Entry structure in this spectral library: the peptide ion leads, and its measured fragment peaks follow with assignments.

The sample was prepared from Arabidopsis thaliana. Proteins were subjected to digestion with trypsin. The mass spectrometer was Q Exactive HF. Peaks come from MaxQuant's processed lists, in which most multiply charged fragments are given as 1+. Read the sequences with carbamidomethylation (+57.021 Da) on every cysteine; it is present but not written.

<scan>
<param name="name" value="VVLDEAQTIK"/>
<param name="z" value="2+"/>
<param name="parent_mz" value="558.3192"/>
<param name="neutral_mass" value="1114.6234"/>
<mz_array>1501.757 1430.734 1230.617 1115.527 1016.557 969.428 917.493 916.452 914.458 858.502 804.409 801.354 753.383 744.881 689.383 666.349 654.271 648.369 560.341 536.247 361.244 315.202 229.118 214.155 202.081 201.123 199.144 185.165 185.129 173.128 171.149 157.134 147.113 143.118 136.076 130.086 129.102 120.081 86.097 84.081</mz_array>
<intensity_array>7.2 13.3 5.1 29.7 8.2 3.9 79.4 17.8 4.0 5.5 34.6 8.9 9.4 3.9 16.1 4.5 6.2 3.7 7.8 3.8 6.2 3.7 5.2 4.2 5.8 14.0 63.2 6.8 7.0 30.6 100.0 19.9 13.6 12.0 14.2 6.9 13.4 5.1 33.0 6.6</intensity_array>
<annotation>"" "" "" "" "y9" "" "y8" "" "" "" "y7" "" "" "" "y6" "" "" "" "y5" "" "y3" "" "internal LD" "" "" "internal LD-CO" "b2" "" "" "" "a2" "" "y1" "" "" "y1-NH3" "y1-H2O" "" "immonium L/I" "immonium K-NH3"</annotation>
</scan>
Reliability: firm, 99%

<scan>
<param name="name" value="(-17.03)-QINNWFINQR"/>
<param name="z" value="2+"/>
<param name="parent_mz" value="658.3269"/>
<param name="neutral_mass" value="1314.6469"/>
<mz_array>1298.626 1281.601 1102.621 977.496 902.496 863.451 845.341 769.331 741.334 677.373 660.343 645.434 639.287 622.261 611.292 601.366 594.266 577.244 576.254 530.304 453.209 436.182 425.213 417.220 408.187 400.194 390.178 339.166 303.177 273.135 229.093 225.123 215.139 197.128 187.144 184.072 175.119 159.092 136.076 120.081</mz_array>
<intensity_array>58.0 18.6 8.7 6.2 5.9 28.4 3.8 3.9 8.8 100.0 4.3 6.1 31.9 10.5 9.1 4.1 15.8 5.0 4.5 54.3 21.3 10.3 8.3 51.6 21.2 7.5 3.8 12.2 10.4 4.0 11.1 7.1 6.2 12.0 17.9 5.4 13.7 6.9 5.2 4.5</intensity_array>
<annotation>"" "" "" "y7" "" "y6" "" "b6-NH3" "" "y5" "y5-NH3" "" "b5" "b5-NH3" "a5" "" "" "" "" "y4" "b4" "b4-NH3" "a4" "y3" "" "y3-NH3" "" "b3" "y2" "" "internal NN" "b2" "" "a2" "" "" "y1" "immonium W" "" "immonium F"</annotation>
</scan>
Reliability: good, 90%

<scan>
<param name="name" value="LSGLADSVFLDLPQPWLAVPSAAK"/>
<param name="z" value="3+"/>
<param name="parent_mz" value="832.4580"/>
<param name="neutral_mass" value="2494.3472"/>
<mz_array>1456.771 1265.724 1264.705 1247.681 1247.657 1231.657 1213.650 1167.655 1150.617 1118.572 1100.560 1039.594 985.539 942.541 890.460 872.448 792.439 756.462 743.392 725.384 643.376 632.854 630.306 612.296 572.339 567.328 557.294 473.272 468.260 444.207 397.222 376.184 355.070 343.234 327.166 284.139 258.145 256.146 226.119 198.124</mz_array>
<intensity_array>2.4 3.2 15.2 6.9 5.1 7.6 2.9 2.4 2.9 19.4 5.2 100.0 2.4 8.2 4.7 4.6 4.1 20.2 7.2 5.4 22.0 5.8 3.1 3.0 9.9 7.3 3.7 42.0 7.6 2.8 6.4 6.9 2.7 3.0 3.9 15.0 2.8 9.2 33.6 4.8</intensity_array>
<annotation>"b14" "" "y12" "y12-NH3" "" "b12" "b12-H2O" "y11" "y11-NH3" "b11" "b11-H2O" "y10" "b10-H2O" "y9" "b9" "b9-H2O" "" "y8" "b8" "b8-H2O" "y7" "y12^2+" "" "" "y6" "internal PWLAV" "b6" "y5" "internal PWLA" "" "internal PWL" "internal FLD" "" "" "internal PSAA" "internal PW" "b3" "internal PW-CO" "internal PQ" "internal PQ-CO"</annotation>
</scan>
Reliability: firm, 99%